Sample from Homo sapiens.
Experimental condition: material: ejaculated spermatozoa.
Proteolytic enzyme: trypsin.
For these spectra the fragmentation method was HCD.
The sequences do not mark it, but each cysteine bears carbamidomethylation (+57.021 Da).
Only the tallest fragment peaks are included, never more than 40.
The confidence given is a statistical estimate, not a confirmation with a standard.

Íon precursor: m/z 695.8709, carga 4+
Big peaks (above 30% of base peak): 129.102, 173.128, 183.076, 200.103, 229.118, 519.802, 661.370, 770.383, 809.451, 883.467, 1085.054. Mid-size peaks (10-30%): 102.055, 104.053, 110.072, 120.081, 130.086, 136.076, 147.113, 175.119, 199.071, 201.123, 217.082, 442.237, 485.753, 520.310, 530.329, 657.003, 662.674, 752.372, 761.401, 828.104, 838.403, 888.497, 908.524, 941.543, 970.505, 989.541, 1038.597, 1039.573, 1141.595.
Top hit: AQVSIIDNTEERLCLPPVERDVVK (0.90)
Modifications: only the fixed ones | Calculated monoisotopic mass: 2779.4538 Da | Share of listed intensity explained: 43% | Bonds covered: 8 of 23
Assignments: [(102.06, "immonium E"), (129.10, "y1-H2O"), (130.09, "y1-NH3"), (147.11, "y1"), (173.13, "y3²⁺"), (183.08, "b2-NH3"), (200.10, "b2"), (519.80, "y9²⁺"), (761.40, "y19³⁺"), (828.10, "y21³⁺"), (941.54, "y8"), (1038.60, "y9"), (1085.05, "y18²⁺"), (1141.60, "y19²⁺")]